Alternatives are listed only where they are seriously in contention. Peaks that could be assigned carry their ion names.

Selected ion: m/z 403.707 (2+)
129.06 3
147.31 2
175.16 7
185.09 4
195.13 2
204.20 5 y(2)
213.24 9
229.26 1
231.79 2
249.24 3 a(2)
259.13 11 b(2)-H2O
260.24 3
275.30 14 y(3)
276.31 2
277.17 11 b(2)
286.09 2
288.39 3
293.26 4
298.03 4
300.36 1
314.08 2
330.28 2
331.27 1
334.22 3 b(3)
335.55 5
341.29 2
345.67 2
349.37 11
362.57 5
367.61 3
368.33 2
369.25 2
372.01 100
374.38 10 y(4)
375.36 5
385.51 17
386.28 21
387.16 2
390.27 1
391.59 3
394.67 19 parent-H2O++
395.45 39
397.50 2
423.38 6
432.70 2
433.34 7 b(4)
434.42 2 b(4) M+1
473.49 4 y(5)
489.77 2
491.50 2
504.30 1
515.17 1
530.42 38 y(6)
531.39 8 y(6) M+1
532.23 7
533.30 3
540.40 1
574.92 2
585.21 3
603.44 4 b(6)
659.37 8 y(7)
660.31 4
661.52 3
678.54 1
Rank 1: M(ox)EGVVAGK (very high)
Intensity explained: 32%
Bond coverage: 6 of 7
Measured neutral mass: 805.399 Da
Stretches of unproven order: G7-K8

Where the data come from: Species in the dataset: Bathymodiolus thermophilus and Bathymodiolus azoricus. Conditions of this sample: material: gill tissue. Protease used: trypsin. Expect fragment mass errors of up to 0.5 m/z.